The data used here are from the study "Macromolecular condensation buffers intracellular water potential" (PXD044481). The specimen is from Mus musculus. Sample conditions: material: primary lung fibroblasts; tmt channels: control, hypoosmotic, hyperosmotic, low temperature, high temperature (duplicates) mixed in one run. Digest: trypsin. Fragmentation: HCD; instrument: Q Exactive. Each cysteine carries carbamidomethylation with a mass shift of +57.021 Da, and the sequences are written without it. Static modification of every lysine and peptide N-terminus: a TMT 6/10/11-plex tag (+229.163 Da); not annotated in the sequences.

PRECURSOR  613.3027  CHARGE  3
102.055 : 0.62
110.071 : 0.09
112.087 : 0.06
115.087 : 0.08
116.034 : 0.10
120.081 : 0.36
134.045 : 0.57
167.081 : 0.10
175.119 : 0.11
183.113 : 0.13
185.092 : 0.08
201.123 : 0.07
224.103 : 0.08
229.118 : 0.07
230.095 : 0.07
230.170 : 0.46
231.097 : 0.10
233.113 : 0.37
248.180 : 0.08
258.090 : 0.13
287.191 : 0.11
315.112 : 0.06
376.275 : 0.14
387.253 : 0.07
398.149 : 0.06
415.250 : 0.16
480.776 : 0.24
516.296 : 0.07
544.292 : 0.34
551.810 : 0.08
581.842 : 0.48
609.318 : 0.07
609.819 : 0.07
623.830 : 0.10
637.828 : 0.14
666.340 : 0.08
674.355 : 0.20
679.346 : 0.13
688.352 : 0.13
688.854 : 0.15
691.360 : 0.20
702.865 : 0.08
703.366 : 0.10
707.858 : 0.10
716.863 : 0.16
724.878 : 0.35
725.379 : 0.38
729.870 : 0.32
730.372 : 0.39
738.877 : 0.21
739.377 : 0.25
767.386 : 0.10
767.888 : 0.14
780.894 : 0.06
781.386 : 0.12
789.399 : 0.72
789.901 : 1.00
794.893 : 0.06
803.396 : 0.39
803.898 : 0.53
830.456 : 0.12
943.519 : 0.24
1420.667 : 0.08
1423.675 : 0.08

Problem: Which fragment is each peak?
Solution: 134.045 [y1]; 233.113 [y2]; 287.191 [b1]; 415.250 [b2]; 544.292 [b3]; 691.360 [b4]; 480.776 [b6++]; 609.318 [b8++]; 637.828 [b9++]; 688.352 [b10++]; 738.877 [b11++]; 803.396 [b12++]; 116.034 [y1-H2O]; 943.519 [b6-NH3]; 679.346 [b10-H2O++]; 729.870 [b11-H2O++]; 387.253 [a2]; 516.296 [a3]; 315.112 [int PCG]; 102.055 [immonium E]; 112.087 [immonium R-NH3]; 120.081 [immonium F]; 230.170 [tag ion]; 609.819 [b8++ isotope]; 688.854 [b10++ isotope]; 730.372 [b11-H2O++ isotope]; 739.377 [b11++ isotope]; 803.898 [b12++ isotope]

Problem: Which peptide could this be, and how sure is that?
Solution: GQEFLRPCGTTEVD (confidence 99%)

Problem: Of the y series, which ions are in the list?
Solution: y1 and y2.

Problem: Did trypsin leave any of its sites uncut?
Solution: No missed sites.